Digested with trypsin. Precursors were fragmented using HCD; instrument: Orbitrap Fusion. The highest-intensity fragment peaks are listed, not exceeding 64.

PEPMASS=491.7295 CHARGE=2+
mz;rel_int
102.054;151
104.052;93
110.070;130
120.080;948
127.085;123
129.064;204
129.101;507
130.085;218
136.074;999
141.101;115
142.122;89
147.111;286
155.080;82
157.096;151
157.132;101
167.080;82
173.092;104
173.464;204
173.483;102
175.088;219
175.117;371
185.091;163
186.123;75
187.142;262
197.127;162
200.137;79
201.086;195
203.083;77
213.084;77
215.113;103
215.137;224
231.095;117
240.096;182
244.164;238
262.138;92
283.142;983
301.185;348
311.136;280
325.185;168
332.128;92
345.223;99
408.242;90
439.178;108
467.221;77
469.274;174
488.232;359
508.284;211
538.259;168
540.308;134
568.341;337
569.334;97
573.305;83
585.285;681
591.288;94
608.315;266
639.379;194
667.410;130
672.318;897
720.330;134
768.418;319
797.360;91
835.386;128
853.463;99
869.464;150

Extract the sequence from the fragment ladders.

The 2+ precursor at m/z 491.7295 corresponds to a neutral mass of 981.444 Da.

y-ion series, C-terminus onward, starting at 19.018 (water plus a proton):
y1 147.111: +128.093 = K
y2 262.138: +115.027 = D
y4 488.232: +226.094 = possibly E + P
y5 585.285: +97.053 = P
y6 672.318: +87.033 = S
y7 835.386: +163.068 = Y
Going from the last y ion to the whole peptide (MH+): 147.07 = F

What the steps support is FYSP(226.094 Da)DK; they leave the rest open.

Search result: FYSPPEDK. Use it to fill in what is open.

226.094: PE, 226.095 by calculation
Calculated mass 981.444 Da; observed 981.444 Da.

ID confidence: 99%
What each peak is: imm E (102.05) | imm F (120.08) | y1-H2O (129.10) | y1-NH3 (130.09) | imm Y (136.07) | y1 (147.11) | internal-SP-CO (157.10) | internal-SP-H2O (167.08) | internal-SP (185.09) | y2 (262.14) | a2 (283.14) | b2 (311.14) | internal-PPED (439.18) | y4 (488.23) | y5 (585.29) | y6 (672.32) | y7 (835.39)